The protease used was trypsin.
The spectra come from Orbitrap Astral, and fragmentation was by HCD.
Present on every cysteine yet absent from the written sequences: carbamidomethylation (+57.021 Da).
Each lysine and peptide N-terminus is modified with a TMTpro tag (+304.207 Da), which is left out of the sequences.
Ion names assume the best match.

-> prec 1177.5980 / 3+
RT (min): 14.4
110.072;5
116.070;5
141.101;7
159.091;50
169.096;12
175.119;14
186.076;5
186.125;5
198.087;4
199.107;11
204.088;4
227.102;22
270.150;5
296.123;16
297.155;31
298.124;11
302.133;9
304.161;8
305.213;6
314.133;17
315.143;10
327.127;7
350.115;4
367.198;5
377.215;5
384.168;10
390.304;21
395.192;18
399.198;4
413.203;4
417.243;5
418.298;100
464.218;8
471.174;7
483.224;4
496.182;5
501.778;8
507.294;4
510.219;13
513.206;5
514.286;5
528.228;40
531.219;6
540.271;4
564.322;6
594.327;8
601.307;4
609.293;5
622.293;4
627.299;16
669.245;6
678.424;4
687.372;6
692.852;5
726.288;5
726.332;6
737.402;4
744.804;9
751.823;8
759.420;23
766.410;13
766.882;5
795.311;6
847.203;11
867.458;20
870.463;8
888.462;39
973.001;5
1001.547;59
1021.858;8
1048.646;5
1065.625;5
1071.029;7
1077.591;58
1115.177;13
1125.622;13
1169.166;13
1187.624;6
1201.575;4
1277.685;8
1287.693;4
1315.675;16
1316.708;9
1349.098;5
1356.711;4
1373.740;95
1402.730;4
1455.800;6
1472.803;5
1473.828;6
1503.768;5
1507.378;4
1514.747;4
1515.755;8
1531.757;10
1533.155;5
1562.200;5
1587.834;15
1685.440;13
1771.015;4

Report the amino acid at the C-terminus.
R = arginine.

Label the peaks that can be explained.
- y(1) +R, 175.119
- y(2) +E, 304.161
- y(3) +L, 417.243
- y(6) +TTF, 766.410
- y(7) +T, 867.458
- y(9) +PI, 1077.591
- y(12) +PAQ, 1373.740
- y(12)(2+), 687.372
- y(13) +V, 1472.803
- y(14) +D, 1587.834
- b(1) +I, 418.298
- b(4) +PED, 759.420
- b(5) +E, 888.462
- b(6) +I, 1001.547
- b(7) +W, 1187.624
- b(8) +Q, 1315.675
- b(10) +SE, 1531.757
- y(10)-H2O(2+), 594.327
- y(12)-NH3, 1356.711
- a(1), 390.304
- a(8), 1287.693
- a(10), 1503.768
- internal PA-CO, 141.101
- internal PA, 169.096
- internal PE-CO, 199.107
- internal PE, 227.102
- internal SEP-H2O, 296.123
- internal PAQ, 297.155
- internal SVD, 302.133
- internal SEP, 314.133
- internal WQ, 315.143
- internal PESV, 413.203
- internal PEDE, 471.174
- internal PAQPI, 507.294
- internal PITTT, 514.286
- internal PESVD, 528.228
- internal WQSE, 531.219
- internal PESVDV, 627.299
- imm. W, 159.091
- intact tag, 305.213

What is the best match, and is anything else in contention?
IPEDEIWQSEPESVDVPAQPITTTFLER
Match confidence: 99%